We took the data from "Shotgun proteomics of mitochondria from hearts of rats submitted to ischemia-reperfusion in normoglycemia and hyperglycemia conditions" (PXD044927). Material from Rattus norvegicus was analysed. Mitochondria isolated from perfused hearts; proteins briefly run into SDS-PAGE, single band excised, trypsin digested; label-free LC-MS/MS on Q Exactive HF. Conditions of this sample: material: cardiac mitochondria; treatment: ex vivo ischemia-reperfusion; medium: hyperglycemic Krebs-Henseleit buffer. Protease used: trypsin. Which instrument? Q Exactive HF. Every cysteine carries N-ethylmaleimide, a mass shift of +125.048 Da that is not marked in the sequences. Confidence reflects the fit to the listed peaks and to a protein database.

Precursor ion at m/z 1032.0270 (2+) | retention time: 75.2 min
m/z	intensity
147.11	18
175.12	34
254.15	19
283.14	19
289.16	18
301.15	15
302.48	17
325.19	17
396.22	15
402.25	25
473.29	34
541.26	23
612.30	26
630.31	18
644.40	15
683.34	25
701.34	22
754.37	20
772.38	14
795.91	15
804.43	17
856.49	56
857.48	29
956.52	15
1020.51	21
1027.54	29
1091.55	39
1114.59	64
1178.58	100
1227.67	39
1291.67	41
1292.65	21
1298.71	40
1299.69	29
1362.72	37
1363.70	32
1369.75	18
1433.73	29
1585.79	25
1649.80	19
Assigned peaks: y1 at 175.12, y2 at 289.16, y3 at 402.25, y4 at 473.29, y7 at 804.43, y9 at 1020.51, y10 at 1091.55, y11 at 1178.58, y12 at 1291.67, y13 at 1362.72, y14 at 1433.73, y16 at 1649.80, b4 at 301.15, b7 at 630.31, b8 at 701.34, b9 at 772.38, y10-CH4SO at 1027.54, y11-CH4SO at 1114.59, y13-CH4SO at 1298.71, y14-CH4SO at 1369.75, b4-H2O at 283.14, b5-H2O at 396.22, b7-H2O at 612.30, b8-H2O at 683.34, b9-H2O at 754.37
Ranked matches:
1) AAASLDTAALSATDM[Oxidation]ALALNR (confidence 99%)
Modified residues: oxidation on M15 | Elemental formula: C85H147N25O32S | Monoisotopic mass: 2062.0365 Da | Source protein: Ryanodine receptor 2 (Ryr2, B0LPN4) | Location: 2490-2510 | Organism: Rattus norvegicus | Order not shown by the fragments: A1-S4, D6-T7, T13-D14, M15-L17